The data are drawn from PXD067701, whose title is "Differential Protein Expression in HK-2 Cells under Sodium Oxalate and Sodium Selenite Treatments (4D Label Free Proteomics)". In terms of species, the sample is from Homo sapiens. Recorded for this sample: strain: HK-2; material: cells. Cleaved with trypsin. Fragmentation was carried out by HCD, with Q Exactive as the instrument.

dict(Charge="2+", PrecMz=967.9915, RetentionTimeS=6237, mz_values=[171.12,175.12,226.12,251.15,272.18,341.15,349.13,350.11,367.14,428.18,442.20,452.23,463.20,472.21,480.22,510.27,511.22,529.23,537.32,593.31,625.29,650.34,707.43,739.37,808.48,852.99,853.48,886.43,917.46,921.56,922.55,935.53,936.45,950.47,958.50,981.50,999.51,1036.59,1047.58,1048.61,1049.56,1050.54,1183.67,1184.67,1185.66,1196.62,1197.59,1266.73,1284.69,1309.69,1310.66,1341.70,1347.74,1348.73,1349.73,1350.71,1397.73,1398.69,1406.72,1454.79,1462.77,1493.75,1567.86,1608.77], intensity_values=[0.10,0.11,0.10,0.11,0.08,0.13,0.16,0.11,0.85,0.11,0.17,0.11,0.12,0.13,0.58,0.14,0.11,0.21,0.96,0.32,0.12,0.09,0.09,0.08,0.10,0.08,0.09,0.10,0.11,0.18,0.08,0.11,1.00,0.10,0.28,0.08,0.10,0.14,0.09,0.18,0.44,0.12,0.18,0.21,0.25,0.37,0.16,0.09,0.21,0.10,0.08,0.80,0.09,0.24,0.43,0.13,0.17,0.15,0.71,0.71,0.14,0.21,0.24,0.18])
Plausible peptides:
1. TPQDSPIFLPVDDTSFR (confidence 0.99)
PTMs: none | Elemental formula: C87H131N21O29 | Intensity explained: 30% | Backbone bonds with an ion: 11 of 16 | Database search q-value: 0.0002 | Source protein: Fatty acid synthase (FASN, P49327) | Position in protein: 1407-1423 | Protein's organism: Homo sapiens | Neutral mass: 1933.968 Da | Cleavage: one end was not made by the enzyme | Order taken from the database: P2-Q3, P10-D12, T14-F16
Fragment assignments: [(175.12, "y1 +R"), (510.27, "y4 +TSF"), (625.29, "y5 +D"), (936.45, "y8 +PVD"), (1196.62, "y10 +FL"), (1309.69, "y11 +I"), (1406.72, "y12 +P"), (1493.75, "y13 +S"), (1608.77, "y14 +D"), (917.46, "y16(2+) +PQ"), (442.20, "b4"), (529.23, "b5 +S"), (739.37, "b7 +PI"), (886.43, "b8 +F"), (999.51, "b9 +L"), (1310.66, "b12 +PVD"), (511.22, "b5-H2O"), (981.50, "b9-H2O"), (171.12, "a2"), (341.15, "int. PQD"), (428.18, "int. PQDS")]